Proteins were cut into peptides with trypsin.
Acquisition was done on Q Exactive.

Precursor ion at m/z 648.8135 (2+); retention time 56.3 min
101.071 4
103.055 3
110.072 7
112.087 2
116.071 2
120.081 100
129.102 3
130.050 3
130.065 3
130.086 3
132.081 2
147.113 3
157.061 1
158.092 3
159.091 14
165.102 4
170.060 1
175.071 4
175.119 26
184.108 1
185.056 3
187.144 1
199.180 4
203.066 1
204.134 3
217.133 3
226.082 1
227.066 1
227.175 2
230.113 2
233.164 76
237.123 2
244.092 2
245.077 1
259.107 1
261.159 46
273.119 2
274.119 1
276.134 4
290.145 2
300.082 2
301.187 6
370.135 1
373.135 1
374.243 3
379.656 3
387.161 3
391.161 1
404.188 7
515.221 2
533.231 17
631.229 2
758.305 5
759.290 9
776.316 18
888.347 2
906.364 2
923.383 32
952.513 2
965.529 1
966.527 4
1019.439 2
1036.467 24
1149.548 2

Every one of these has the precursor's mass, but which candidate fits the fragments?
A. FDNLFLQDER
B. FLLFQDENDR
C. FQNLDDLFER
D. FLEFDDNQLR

Candidate B.

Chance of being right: 99%
Matched peaks: {"y(1)": 175.119, "y(2)": 290.145, "y(3)": 404.188, "y(4)": 533.231, "y(6)": 776.316, "y(7)": 923.383, "y(8)": 1036.467, "y(9)": 1149.548, "b(2)": 261.159, "b(3)": 374.243, "y(1)-NH3": 158.092, "y(2)-NH3": 273.119, "y(3)-NH3": 387.161, "y(4)-H2O": 515.221, "y(5)-NH3": 631.229, "y(6)-H2O": 758.305, "y(6)-NH3": 759.290, "y(6)-H2O 2+": 379.656, "y(7)-NH3": 906.364, "y(8)-NH3": 1019.439, "a(2)": 233.164, "LL-CO internal": 199.180, "DE-H2O internal": 227.066, "LL internal": 227.175, "QD internal": 244.092, "DE internal": 245.077, "FQ internal": 276.134, "QDE internal": 373.135, "FQD internal": 391.161, "imm(Q)": 101.071, "imm(R-NH3)": 112.087, "imm(F)": 120.081}